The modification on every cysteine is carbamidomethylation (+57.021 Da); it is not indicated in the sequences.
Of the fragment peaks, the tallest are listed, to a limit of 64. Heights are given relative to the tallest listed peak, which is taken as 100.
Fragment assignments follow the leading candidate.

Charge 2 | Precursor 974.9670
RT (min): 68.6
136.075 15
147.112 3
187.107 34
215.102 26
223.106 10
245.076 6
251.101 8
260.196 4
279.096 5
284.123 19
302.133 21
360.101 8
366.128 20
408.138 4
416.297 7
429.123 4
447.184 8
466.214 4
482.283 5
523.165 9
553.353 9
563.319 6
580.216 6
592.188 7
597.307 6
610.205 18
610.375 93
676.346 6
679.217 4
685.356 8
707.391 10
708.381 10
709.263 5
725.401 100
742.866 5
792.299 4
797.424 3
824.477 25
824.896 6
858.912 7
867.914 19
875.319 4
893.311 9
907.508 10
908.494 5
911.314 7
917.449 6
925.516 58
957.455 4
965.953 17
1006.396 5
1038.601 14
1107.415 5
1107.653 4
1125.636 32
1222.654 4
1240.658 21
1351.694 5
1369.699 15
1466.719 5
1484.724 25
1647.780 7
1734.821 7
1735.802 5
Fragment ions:
* 136.075 = imm. Y
* 147.112 = y_1
* 187.107 = a_2
* 215.102 = b_2
* 223.106 = internal-SY-CO
* 245.076 = internal-DE
* 251.101 = internal-SY
* 260.196 = y_2
* 279.096 = internal-YD
* 284.123 = b_3-H2O
* 302.133 = b_3
* 360.101 = internal-DED
* 366.128 = internal-SYD
* 408.138 = internal-YDE
* 416.297 = y_3
* 447.184 = b_4-H2O
* 466.214 = internal-DGHR
* 523.165 = internal-YDED
* 553.353 = y_4
* 563.319 = y_10++
* 580.216 = b_5
* 610.375 = y_5
* 676.346 = y_12-H2O++
* 685.356 = y_12++
* 707.391 = y_6-H2O
* 708.381 = y_6-NH3
* 709.263 = b_6
* 725.401 = y_6
* 742.866 = y_13++
* 824.477 = y_7
* 858.912 = y_15-H2O++
* 867.914 = y_15++
* 893.311 = b_8-H2O
* 907.508 = y_8-H2O
* 908.494 = y_8-NH3
* 911.314 = b_8
* 917.449 = y_16++
* 925.516 = y_8
* 965.953 = prec-H2O++
* 1006.396 = b_9-H2O
* 1038.601 = y_9
* 1125.636 = y_10
* 1222.654 = y_11-H2O
* 1240.658 = y_11
* 1351.694 = y_12-H2O
* 1369.699 = y_12
* 1466.719 = y_13-H2O
* 1484.724 = y_13
* 1647.780 = y_14
* 1734.821 = y_15
Peptide: DVSYDEDSITVDGHRIK 0.99
Mods: none | Elemental formula: C82H129N23O32 | Cleavages seen: 16 of 16 | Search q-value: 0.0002 | Observed mass: 1947.919 Da | Order taken from the database: none

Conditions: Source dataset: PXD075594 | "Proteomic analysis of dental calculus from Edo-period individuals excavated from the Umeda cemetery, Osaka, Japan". Conditions of this sample: organism: Homo sapiens; material: dental calculus (archaeological). Digestion enzyme: trypsin. Spectra from Q Exactive Plus, fragmentation method HCD.